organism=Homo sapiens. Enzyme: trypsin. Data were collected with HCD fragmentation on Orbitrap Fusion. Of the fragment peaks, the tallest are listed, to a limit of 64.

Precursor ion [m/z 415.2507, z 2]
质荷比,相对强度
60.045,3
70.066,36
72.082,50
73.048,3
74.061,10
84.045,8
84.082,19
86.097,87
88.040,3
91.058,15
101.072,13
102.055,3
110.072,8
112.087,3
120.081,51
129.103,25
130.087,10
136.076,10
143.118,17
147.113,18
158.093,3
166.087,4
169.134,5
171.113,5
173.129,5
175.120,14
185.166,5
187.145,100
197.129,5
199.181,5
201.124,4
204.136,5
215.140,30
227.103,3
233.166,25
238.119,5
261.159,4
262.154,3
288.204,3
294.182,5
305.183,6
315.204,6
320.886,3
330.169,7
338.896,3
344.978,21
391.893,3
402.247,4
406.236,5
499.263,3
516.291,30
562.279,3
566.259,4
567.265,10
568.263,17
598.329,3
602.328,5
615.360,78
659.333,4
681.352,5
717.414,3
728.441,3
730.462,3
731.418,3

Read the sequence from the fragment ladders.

The precursor's neutral mass is 828.487 Da, given m/z 415.2507 and charge 2+.

y series, read from the C-terminus, beginning at water plus a proton (19.018):
y1 175.120: +156.102 = R
y2 288.204: +113.084 = L/I
y3 402.247: +114.043 = N
y4 516.291: +114.044 = N
y5 615.360: +99.069 = V
y6 728.441: +113.081 = L/I
Delta mass, final y ion to intact peptide (MH+): 101.05 = T

This spectrum was matched to TLVNNLR, which has a computed mass of 828.482 Da. Caveat: nothing in these steps tells L from I.

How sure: 99%
Ions assigned: 72.082 (imm. V), 74.061 (a1), 86.097 (imm. L/I), 112.087 (imm. R-NH3), 158.093 (y1-NH3), 175.120 (y1), 187.145 (a2), 197.129 (b2-H2O), 215.140 (b2), 288.204 (y2), 402.247 (y3), 499.263 (y4-NH3), 516.291 (y4), 598.329 (y5-NH3), 615.360 (y5), 728.441 (y6)